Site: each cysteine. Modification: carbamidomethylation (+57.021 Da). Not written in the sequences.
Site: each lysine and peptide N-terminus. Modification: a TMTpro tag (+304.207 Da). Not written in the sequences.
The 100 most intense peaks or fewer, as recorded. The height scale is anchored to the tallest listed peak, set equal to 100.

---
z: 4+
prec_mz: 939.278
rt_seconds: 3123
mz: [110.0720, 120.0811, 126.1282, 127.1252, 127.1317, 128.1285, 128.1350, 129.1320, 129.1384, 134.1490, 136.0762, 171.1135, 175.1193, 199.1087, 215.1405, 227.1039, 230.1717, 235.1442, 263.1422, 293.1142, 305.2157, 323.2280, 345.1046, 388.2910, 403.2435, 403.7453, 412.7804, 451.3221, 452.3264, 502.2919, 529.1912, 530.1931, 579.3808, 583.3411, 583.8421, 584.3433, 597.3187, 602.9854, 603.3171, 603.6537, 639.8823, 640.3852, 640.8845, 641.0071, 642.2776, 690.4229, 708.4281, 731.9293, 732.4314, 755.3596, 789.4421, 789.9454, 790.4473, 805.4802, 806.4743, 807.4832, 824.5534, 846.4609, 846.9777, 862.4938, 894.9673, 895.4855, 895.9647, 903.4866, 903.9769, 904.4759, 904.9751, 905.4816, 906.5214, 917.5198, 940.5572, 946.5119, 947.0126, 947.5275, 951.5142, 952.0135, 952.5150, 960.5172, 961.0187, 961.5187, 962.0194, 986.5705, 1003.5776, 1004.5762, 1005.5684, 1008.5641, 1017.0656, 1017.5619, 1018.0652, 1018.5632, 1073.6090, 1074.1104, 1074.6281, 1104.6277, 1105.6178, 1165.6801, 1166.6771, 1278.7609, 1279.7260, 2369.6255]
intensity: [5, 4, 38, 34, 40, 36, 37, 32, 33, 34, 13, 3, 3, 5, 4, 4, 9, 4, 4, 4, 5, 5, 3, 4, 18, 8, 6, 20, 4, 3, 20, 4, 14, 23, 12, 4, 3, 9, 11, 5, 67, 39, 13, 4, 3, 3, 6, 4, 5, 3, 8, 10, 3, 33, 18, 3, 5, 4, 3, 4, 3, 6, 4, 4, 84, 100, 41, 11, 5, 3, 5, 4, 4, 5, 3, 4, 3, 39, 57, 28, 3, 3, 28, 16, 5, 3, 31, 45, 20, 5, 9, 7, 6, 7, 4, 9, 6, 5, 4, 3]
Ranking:
1. SKPEDLPSDNDILIVYELTPTPEQK (confidence 99%)
Modified residues: only the fixed ones | Formula: C150[13C]21H276N32[15N]6O54 | Calculated monoisotopic mass: 3753.0546 Da | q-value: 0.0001 | Protein match: E3 SUMO-protein ligase RanBP2 (Ranbp2, Q9ERU9) | Residues: 2458-2482 | Residues the ladder does not order: S1-K2, P3-D5, P7-S8, V15-L18
What each peak is: 126.1282 -> reporter ion, 127.1252 -> reporter ion, 127.1317 -> reporter ion, 128.1285 -> reporter ion, 128.1350 -> reporter ion, 129.1320 -> reporter ion, 129.1384 -> reporter ion, 134.1490 -> reporter ion, 136.0762 -> imm(Y), 171.1135 -> internal-TP-CO, 199.1087 -> internal-TP, 215.1405 -> internal-LT, 227.1039 -> internal-PE, 235.1442 -> internal-VY-CO, 263.1422 -> internal-VY, 293.1142 -> internal-YE, 305.2157 -> cleaved tag, 345.1046 -> internal-DND, 403.2435 -> y4++, 403.7453 -> y4++ isotope, 412.7804 -> b2++, 451.3221 -> y1, 452.3264 -> y1 isotope, 502.2919 -> y6++, 529.1912 -> internal-PSDND, 530.1931 -> internal-PSDND isotope, 579.3808 -> y2, 583.3411 -> b5++, 583.8421 -> b5++ isotope, 584.3433 -> b5++ 2nd isotope, 639.8823 -> b6++, 640.3852 -> b6++ isotope, 640.8845 -> b6++ 2nd isotope, 642.2776 -> internal-PSDNDI, 690.4229 -> y3-H2O, 708.4281 -> y3, 731.9293 -> b8++, 732.4314 -> b8++ isotope, 789.4421 -> b9++, 789.9454 -> b9++ isotope, 790.4473 -> b9++ 2nd isotope, 805.4802 -> y4, 824.5534 -> b2, 846.4609 -> b10++, 894.9673 -> b11-H2O++, 903.9769 -> b11++, 904.4759 -> b11++ isotope, 904.9751 -> b11++ 2nd isotope, 905.4816 -> b11++ 3rd isotope, 906.5214 -> y5, 951.5142 -> b12-H2O++, 952.0135 -> b12-H2O++ isotope, 952.5150 -> b12-H2O++ 2nd isotope, 960.5172 -> b12++, 961.0187 -> b12++ isotope, 961.5187 -> b12++ 2nd isotope, 962.0194 -> b12++ 3rd isotope, 1003.5776 -> y6, 1004.5762 -> y6 isotope, 1017.0656 -> b13++, 1017.5619 -> b13++ isotope, 1018.0652 -> b13++ 2nd isotope, 1018.5632 -> b13++ 3rd isotope, 1073.6090 -> b14++, 1074.1104 -> b14++ isotope, 1104.6277 -> y7, 1165.6801 -> b5, 1166.6771 -> b5 isotope, 1278.7609 -> b6

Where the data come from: Source organism: Mus musculus. Medial prefrontal cortex lysed in SDS buffer with protease inhibitors, reduced with DTT, alkylated with iodoacetamide, acetone precipitated, digested, TMT labelled; LC-MS/MS on Orbitrap Fusion Lumos. Conditions of this sample: material: medial prefrontal cortex. Peptides were generated by digestion with trypsin. The instrument was Orbitrap Fusion Lumos.